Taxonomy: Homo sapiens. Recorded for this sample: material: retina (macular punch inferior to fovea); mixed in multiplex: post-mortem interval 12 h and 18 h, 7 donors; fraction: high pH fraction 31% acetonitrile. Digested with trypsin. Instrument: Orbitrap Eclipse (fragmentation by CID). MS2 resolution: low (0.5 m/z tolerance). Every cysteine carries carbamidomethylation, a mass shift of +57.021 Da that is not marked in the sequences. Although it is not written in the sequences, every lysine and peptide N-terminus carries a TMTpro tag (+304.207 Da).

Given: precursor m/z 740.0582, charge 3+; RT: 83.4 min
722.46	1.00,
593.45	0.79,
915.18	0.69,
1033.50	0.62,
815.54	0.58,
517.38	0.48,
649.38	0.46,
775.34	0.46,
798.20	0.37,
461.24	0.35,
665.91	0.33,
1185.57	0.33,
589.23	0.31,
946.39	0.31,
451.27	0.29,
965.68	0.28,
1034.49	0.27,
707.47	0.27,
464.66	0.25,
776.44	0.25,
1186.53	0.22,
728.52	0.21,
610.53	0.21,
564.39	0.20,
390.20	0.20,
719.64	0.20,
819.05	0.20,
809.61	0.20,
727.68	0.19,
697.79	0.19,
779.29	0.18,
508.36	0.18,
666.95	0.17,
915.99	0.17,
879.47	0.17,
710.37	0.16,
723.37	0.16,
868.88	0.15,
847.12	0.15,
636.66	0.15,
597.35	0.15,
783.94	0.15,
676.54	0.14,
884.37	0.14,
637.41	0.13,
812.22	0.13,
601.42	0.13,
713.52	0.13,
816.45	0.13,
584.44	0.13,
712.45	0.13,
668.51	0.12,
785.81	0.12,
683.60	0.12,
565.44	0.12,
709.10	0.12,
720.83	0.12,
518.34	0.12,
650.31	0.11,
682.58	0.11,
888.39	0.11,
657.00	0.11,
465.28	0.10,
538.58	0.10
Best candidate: VNMPSLSPAELWQATNR
ID confidence: 99%
Runners-up: n/a
Elemental formula: C91[13C]7H157N25[15N]2O29S; Theoretical neutral mass: 2217.1537 Da; Error: -0.4 ppm; Share of listed intensity explained: 57%; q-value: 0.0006; Source protein: Probable proline--tRNA ligase, mitochondrial (PARS2, Q7L3T8); Observed mass: 2217.153 Da
Annotated peaks:
722.46	1.00 b(11)^2,
593.45	0.79 y(10)^2,
915.18	0.69 b(14)^2,
1033.50	0.62 b(7),
815.54	0.58 b(12)^2,
517.38	0.48 b(7)^2,
649.38	0.46 b(3),
775.34	0.46 y(6),
798.20	0.37 ?,
461.24	0.35 y(4),
665.91	0.33 b(10)^2,
1185.57	0.33 y(10),
589.23	0.31 y(5),
946.39	0.31 b(6),
451.27	0.29 ?,
965.68	0.28 b(15)^2,
1034.49	0.27 b(7) iso1,
707.47	0.27 ?,
464.66	0.25 ?,
776.44	0.25 y(6) iso1,
1186.53	0.22 y(10) iso1,
728.52	0.21 ?,
610.53	0.21 ?,
564.39	0.20 ?,
390.20	0.20 y(3),
719.64	0.20 ?,
819.05	0.20 ?,
809.61	0.20 ?,
727.68	0.19 ?,
697.79	0.19 ?,
779.29	0.18 ?,
508.36	0.18 ?,
666.95	0.17 ?,
915.99	0.17 ?,
879.47	0.17 b(13)^2,
710.37	0.16 ?,
723.37	0.16 ?,
868.88	0.15 ?,
847.12	0.15 ?,
636.66	0.15 ?,
597.35	0.15 ?,
783.94	0.15 ?,
676.54	0.14 ?,
884.37	0.14 ?,
637.41	0.13 ?,
812.22	0.13 ?,
601.42	0.13 b(9)^2,
713.52	0.13 b(11)-18^2,
816.45	0.13 ?,
584.44	0.13 ?,
712.45	0.13 ?,
668.51	0.12 ?,
785.81	0.12 ?,
683.60	0.12 ?,
565.44	0.12 ?,
709.10	0.12 ?,
720.83	0.12 ?,
518.34	0.12 ?,
650.31	0.11 b(3) iso1,
682.58	0.11 ?,
888.39	0.11 y(7),
657.00	0.11 b(10)-18^2,
465.28	0.10 ?,
538.58	0.10 ?